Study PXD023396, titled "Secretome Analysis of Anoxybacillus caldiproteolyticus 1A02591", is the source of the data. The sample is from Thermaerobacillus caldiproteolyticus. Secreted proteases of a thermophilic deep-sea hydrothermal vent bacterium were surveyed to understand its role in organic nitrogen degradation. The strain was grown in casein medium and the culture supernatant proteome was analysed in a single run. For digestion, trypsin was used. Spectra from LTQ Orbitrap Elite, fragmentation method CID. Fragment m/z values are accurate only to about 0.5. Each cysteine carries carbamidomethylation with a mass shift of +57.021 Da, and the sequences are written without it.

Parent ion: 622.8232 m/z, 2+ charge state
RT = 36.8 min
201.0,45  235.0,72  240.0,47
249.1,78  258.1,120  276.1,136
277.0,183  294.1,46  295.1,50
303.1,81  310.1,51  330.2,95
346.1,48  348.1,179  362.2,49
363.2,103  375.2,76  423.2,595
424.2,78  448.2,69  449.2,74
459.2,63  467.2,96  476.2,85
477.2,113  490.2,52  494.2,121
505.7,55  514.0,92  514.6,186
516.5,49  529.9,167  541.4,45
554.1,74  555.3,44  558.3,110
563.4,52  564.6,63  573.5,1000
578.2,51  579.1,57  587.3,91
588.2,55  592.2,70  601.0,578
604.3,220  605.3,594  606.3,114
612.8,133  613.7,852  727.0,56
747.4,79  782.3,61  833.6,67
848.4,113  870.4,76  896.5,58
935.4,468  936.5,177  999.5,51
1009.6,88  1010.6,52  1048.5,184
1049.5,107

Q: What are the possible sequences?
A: VPISTQEDVEK
Estimated probability: 0.99

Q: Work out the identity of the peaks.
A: y2 at 276.1 | y3 at 375.2 | y4 at 490.2 | y6 at 747.4 | y7 at 848.4 | y8 at 935.4 | y9 at 1048.5 | y10(2+) at 573.5 | b8 at 870.4 | y2-H2O at 258.1 | p-H2O(2+) at 613.7 | y8 13C at 936.5 | y9 13C at 1049.5

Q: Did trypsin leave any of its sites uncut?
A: None present.

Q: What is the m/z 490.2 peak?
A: Identity of m/z 490.2: y4 - the last 4 residues (DVEK), charge 1+.

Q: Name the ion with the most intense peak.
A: Assignment for m/z 573.5: y10(2+), i.e. the last 10 residues (PISTQEDVEK), charge 2+.

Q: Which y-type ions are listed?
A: y2, y3, y4, y6, y7, y8, y9 and y10.